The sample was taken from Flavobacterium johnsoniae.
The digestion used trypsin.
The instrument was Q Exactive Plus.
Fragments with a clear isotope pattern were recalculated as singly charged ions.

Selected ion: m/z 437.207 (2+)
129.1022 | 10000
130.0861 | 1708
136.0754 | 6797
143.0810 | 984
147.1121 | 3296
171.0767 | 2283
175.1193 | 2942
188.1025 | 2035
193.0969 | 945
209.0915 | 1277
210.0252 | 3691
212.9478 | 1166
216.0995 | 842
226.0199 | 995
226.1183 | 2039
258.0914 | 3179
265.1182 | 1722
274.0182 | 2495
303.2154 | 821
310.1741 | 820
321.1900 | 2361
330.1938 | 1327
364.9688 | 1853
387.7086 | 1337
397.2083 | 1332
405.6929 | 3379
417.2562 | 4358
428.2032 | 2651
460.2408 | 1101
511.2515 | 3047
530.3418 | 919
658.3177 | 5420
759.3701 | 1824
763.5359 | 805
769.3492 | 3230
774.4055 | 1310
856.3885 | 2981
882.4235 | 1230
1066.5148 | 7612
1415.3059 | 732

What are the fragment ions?
y1 = 147.1121 | y2 = 310.1741 | y3 = 397.2083 | y4 = 511.2515 | y5 = 658.3177 | y6 = 759.3701 | b2 = 216.0995 | y1-H2O = 129.1022 | y1-NH3 = 130.0861 | a2 = 188.1025 | precursor-H2O++ = 428.2032 | Y immonium = 136.0754

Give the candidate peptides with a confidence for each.
  NTFNSYK: 99%

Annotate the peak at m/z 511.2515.
You are looking at y4 at m/z 511.2515, which corresponds to the last 4 residues (NSYK), charge 1+.

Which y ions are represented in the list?
y1, y2, y3, y4, y5 and y6.